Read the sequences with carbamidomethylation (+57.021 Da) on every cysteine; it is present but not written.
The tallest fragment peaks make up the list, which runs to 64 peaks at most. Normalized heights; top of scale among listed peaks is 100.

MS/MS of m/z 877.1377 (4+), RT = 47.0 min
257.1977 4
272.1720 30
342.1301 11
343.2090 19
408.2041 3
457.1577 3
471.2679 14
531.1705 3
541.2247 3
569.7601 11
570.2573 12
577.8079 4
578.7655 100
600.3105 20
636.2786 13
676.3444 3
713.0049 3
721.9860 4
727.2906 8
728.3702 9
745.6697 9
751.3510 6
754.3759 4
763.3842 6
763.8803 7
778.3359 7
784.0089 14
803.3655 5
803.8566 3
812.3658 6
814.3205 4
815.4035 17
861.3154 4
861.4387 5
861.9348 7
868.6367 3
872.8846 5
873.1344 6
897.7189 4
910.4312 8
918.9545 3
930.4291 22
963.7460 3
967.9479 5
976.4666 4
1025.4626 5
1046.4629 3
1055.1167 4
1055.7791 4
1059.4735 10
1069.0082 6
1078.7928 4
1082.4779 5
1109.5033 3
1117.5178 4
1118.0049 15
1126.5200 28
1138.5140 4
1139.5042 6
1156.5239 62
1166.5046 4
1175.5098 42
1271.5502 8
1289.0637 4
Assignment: KKPDKDVDDLS(ph)QSSPVDDNADPEDSQEQAPR
Certainty: possible
Close rivals: KKPDKDVDDLSQSS(ph)PVDDNADPEDSQEQAPR (possible); KKPDKDVDDLSQS(ph)SPVDDNADPEDSQEQAPR (unlikely)
Positional isomers that this scan does not fully resolve.
Fragment matches, taking the likeliest candidate:
- y2, 272.17
- y3, 343.21
- y4, 471.27
- y5, 600.31
- y6, 728.37
- y7, 815.40
- y7^2, 408.20
- y8, 930.43
- y9, 1059.47
- y10, 1156.52
- y10^2, 578.77
- y11, 1271.55
- y11^2, 636.28
- b2, 257.20
- b10^2, 577.81
- b14^2, 812.37
- b16^2, 910.43
- b17^2, 967.95
- b18^2, 1025.46
- b19^2, 1082.48
- b19^3, 721.99
- b20^2, 1118.00
- b20^3, 745.67
- b21^2, 1175.51
- b21^3, 784.01
- b24^3, 897.72
- b28^3, 1055.12
- b29^3, 1078.79
- y10-H2O, 1138.51
- y10-NH3, 1139.50
- y10-H2O^2, 569.76
- y10-NH3^2, 570.26
- b12-H3PO4^2, 676.34
- b14-H3PO4^2, 763.38
- b14-H2O^2, 803.37
- b14-NH3^2, 803.86
- b16-H3PO4^2, 861.44
- b17-H3PO4^2, 918.95
- b18-H3PO4^2, 976.47
- b20-H3PO4^2, 1069.01
- b21-H3PO4^2, 1126.52
- b21-H2O^2, 1166.50
- p-NH3^4, 872.88
- int DPE, 342.13
- int DPED, 457.16
- int PVDDN, 541.22
- b14-H3PO4^2+i, 763.88
- b16-H3PO4^2+i, 861.93
- p-NH3^4+i, 873.13

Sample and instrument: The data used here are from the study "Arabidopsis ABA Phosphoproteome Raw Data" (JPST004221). The sample is from Arabidopsis thaliana. Sample details: strain: Col-0; genotype: wild type; material: shoot; treatment: abscisic acid (ABA); dose: 50 µM; time: 90 min; extract: phosphopeptide enrichment (HAMMOC). Cleaved with trypsin. Tandem mass spectra were obtained on Q Exactive by means of HCD fragmentation.